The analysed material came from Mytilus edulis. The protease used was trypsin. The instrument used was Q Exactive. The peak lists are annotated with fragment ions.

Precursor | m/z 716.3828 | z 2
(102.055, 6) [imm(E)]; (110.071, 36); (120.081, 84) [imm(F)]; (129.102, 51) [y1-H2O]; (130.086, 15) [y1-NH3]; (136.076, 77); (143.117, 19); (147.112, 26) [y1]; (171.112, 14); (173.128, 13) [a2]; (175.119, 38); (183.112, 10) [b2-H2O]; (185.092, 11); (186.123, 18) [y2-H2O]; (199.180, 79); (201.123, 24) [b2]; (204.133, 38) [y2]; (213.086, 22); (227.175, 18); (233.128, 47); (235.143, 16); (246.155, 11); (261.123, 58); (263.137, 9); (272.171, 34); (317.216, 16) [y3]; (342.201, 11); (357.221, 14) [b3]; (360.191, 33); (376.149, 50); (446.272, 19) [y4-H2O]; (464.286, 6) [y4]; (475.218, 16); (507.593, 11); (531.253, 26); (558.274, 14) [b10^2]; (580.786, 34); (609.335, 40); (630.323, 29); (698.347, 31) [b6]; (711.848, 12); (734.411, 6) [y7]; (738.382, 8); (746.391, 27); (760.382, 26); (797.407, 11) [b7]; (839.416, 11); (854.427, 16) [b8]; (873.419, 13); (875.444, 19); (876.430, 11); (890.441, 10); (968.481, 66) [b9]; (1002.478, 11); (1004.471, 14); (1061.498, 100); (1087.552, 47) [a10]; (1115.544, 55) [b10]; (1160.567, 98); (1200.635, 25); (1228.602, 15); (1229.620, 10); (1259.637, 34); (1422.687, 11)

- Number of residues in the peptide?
  Residues: 13.

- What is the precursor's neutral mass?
  The expression (m/z − 1.00728) × 2 evaluates to 1430.751 Da.

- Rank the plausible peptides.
  SLRPEDVGNFIGK
Certainty: 0.99
Competing matches: none

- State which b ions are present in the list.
  b2, b3, b6, b7, b8, b9 and b10.